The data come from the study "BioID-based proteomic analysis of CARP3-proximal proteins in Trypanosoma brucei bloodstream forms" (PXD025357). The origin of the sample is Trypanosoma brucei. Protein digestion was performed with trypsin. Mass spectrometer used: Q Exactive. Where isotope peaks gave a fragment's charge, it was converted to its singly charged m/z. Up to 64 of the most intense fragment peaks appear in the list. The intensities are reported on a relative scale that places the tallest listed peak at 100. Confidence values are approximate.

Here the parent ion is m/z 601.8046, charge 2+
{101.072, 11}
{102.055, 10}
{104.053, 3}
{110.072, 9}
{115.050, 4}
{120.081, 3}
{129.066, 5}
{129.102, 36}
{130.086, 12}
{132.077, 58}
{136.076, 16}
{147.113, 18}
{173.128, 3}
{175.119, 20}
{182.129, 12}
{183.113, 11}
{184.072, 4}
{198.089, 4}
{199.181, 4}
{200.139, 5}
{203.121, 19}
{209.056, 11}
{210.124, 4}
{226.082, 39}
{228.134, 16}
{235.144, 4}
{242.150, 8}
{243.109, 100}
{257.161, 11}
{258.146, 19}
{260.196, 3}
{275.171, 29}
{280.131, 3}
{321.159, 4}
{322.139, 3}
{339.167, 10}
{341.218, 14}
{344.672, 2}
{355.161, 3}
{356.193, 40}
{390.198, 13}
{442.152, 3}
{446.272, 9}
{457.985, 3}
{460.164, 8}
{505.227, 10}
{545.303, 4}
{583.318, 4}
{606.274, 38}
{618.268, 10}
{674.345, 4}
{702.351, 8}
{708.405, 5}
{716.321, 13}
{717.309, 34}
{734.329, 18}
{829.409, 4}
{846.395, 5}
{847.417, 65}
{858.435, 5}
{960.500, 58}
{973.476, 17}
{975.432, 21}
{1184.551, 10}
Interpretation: NQLLQTDDQK
Confidence: confident
PTMs: none
Molecular formula: C49H83N15O20
Theoretical neutral mass: 1201.5939 Da
Mass error: +0.6 ppm
Backbone bonds with an ion: 8 of 9
Observed mass: 1201.595 Da
Order not shown by the fragments: N1-Q2
Fragment annotation:
101.072 immonium Q
129.102 y1-H2O
130.086 y1-NH3
147.113 y1
226.082 b2-NH3
242.150 internal QL
243.109 b2
257.161 y2-H2O
258.146 y2-NH3
275.171 y2
339.167 b3-NH3
356.193 b3
390.198 y3
460.164 internal QTDD
505.227 y4
606.274 y5
716.321 y6-H2O
717.309 y6-NH3
734.329 y6
829.409 y7-H2O
847.417 y7
960.500 y8